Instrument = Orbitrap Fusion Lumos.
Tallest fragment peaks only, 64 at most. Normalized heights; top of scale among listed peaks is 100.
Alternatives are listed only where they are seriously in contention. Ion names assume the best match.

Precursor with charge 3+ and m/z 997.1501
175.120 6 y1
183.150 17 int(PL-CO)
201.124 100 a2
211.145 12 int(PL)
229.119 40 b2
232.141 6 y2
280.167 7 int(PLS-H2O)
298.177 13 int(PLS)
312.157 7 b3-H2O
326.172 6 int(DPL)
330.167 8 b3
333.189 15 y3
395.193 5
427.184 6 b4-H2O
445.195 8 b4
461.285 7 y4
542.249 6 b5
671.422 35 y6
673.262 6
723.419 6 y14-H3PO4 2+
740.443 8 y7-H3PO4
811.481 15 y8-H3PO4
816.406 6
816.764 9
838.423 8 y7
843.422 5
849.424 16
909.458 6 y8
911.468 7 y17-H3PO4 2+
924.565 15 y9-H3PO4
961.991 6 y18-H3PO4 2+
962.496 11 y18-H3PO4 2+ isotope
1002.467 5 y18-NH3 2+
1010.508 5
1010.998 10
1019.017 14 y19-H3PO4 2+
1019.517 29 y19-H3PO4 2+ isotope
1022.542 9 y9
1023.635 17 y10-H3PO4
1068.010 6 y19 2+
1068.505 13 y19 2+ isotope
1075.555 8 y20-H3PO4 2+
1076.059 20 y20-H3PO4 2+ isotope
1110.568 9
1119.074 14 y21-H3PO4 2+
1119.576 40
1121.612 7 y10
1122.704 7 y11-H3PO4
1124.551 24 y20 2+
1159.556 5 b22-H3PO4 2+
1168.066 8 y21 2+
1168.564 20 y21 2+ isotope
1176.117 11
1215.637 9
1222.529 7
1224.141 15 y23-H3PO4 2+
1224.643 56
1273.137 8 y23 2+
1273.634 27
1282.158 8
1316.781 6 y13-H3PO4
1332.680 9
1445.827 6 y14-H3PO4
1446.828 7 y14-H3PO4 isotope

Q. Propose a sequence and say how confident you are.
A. DITDPLSLNTC(cam)TDEGHVVLAS(ph)PLKTGR, high

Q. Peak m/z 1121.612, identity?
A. The signal at m/z 1121.612 is annotated y10: the last 10 residues (VLASPLKTGR), charge 1+.

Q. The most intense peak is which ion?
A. m/z 201.124 represents a2, namely the first 2 residues (DI), charge 1+, minus CO.